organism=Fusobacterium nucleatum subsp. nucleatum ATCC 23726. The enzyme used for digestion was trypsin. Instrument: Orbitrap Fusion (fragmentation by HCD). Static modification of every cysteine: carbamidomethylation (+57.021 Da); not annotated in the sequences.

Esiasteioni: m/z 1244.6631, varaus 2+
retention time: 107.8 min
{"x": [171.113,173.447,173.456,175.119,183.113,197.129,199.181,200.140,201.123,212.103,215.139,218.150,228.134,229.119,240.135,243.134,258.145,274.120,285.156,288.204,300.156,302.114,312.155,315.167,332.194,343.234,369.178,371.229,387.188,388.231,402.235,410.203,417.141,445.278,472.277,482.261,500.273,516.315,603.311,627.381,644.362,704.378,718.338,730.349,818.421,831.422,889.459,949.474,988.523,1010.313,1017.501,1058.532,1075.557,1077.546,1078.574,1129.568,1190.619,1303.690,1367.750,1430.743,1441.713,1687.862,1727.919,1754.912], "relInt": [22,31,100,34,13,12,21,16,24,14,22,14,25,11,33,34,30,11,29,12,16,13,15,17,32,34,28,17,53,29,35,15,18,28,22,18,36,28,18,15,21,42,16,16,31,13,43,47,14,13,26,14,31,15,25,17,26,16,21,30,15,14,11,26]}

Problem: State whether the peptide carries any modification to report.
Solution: No, there is none to report.

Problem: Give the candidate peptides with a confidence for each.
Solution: LSGIEISTGSLGQGLSVANGMALNAK
Est. probability: 0.99

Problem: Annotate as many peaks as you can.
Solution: {"b2-H2O": 183.113, "y2-H2O": 200.140, "b2": 201.123, "y2": 218.150, "b3-H2O": 240.135, "b3": 258.145, "internal VAN": 285.156, "internal GIE": 300.156, "y3-NH3": 315.167, "y3": 332.194, "a4": 343.234, "b4": 371.229, "internal SGIE": 387.188, "y4": 445.278, "a5": 472.277, "b5-H2O": 482.261, "b5": 500.273, "y5": 516.315, "y7": 704.378, "y8": 818.421, "y9": 889.459, "y10": 988.523, "y11-NH3": 1058.532, "y11": 1075.557, "y15": 1430.743}

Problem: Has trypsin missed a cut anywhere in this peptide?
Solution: Count: 0.